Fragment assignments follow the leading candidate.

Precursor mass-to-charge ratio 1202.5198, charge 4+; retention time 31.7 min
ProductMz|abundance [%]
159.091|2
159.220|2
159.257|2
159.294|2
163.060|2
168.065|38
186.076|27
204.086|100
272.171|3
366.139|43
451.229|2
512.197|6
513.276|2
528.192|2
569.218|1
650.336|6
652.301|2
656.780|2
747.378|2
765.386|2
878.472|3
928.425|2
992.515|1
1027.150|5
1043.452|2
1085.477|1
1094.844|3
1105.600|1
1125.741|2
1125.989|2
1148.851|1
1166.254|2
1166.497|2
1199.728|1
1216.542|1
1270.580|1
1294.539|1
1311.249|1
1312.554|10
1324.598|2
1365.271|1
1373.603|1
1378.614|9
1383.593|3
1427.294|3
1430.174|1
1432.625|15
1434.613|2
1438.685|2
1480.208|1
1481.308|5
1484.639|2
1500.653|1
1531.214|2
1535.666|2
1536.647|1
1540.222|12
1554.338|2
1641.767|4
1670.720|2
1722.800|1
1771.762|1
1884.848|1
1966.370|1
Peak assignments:
* 159.091 = imm W
* 168.065 = HexNAc-2H2O oxonium
* 186.076 = HexNAc-H2O oxonium
* 204.086 = HexNAc oxonium
* 366.139 = HexHexNAc oxonium
* 451.229 = b4
* 512.197 = HexHexNAcFuc oxonium
* 513.276 = y5
* 528.192 = Hex2HexNAc oxonium
* 650.336 = y6
* 652.301 = b7
* 656.780 = y12^2
* 765.386 = b8
* 878.472 = b9
* 928.425 = y8
* 992.515 = b10
* 1027.150 = Y1^3
* 1043.452 = y9
* 1094.844 = Y2^3
* 1105.600 = b11
* 1148.851 = Y3^3
* 1294.539 = y12-H2O
* 1312.554 = y12
* 1383.593 = y13
* 1438.685 = Y0^2
* 1484.639 = y14
* 1540.222 = Y1^2
* 1641.767 = Y2^2
* 1670.720 = y15
* 1722.800 = Y3^2
* 1771.762 = y16
* 1884.848 = y17
Plausible peptides:
1) AEIHGGSLIN(HexNAc4Hex6Fuc1)LTWTAPGDDYDHGTAHK (good)
Elemental formula: C200H308N40O96
Calculated monoisotopic mass: 4806.0449 Da
Precursor error: +1.1 ppm
Cleavages seen: 14 of 26
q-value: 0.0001
Residues the ladder does not order: A1-H4, G5-S7, P16-D18, Y20-D21, G23-K27

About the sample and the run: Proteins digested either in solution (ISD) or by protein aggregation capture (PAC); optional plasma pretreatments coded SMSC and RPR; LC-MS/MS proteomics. Digestion was done with trypsin. How were the ions fragmented? By HCD.